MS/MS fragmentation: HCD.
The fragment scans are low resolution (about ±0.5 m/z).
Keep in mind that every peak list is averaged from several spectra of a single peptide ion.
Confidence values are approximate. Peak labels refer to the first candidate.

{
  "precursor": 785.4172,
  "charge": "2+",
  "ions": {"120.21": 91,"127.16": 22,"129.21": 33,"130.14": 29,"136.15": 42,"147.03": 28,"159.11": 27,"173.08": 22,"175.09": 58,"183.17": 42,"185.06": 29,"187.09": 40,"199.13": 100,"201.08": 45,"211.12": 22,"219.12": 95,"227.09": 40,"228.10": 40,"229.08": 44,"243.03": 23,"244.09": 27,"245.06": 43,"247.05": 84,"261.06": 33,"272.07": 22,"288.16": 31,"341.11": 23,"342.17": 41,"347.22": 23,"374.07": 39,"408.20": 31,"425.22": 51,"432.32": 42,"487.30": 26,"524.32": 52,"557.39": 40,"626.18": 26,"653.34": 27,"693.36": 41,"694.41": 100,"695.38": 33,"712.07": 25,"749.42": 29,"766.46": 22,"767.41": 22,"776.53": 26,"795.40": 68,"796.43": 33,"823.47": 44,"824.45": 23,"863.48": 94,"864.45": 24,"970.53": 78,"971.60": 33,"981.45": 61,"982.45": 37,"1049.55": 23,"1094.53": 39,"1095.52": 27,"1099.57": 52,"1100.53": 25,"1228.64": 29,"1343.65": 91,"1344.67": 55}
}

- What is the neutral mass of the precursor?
  Take the m/z, subtract 1.00728, multiply what remains by 2, and you get 1568.820 Da.

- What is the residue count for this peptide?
  It has 13 residues.

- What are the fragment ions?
  175.09 -> y1 +R, 288.16 -> y2 +L, 425.22 -> y3 +H, 524.32 -> y4 +V, 694.41 -> y6 +GI, 823.47 -> y7 +E, 970.53 -> y8 +F, 1099.57 -> y9 +E, 1228.64 -> y10 +E, 1343.65 -> y11 +D, 227.09 -> b2 +LI, 342.17 -> b3 +D, 199.13 -> a2, 776.53 -> precursor-H2O++, 120.21 -> Imm-F, 695.38 -> y6 isotope, 824.45 -> y7 isotope, 971.60 -> y8 isotope, 1100.53 -> y9 isotope, 1344.67 -> y11 isotope

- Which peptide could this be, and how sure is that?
  LIDEEFEGIVHLR
Assignment confidence: confident, 99%

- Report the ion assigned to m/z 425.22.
  The peak at m/z 425.22 is y3: the last 3 residues (HLR), charge 1+.

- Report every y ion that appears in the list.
  y1, y2, y3, y4, y6, y7, y8, y9, y10 and y11.

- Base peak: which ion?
  m/z 694.41 is due to y6, that is, the last 6 residues (GIVHLR), charge 1+.

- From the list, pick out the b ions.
  b2 and b3.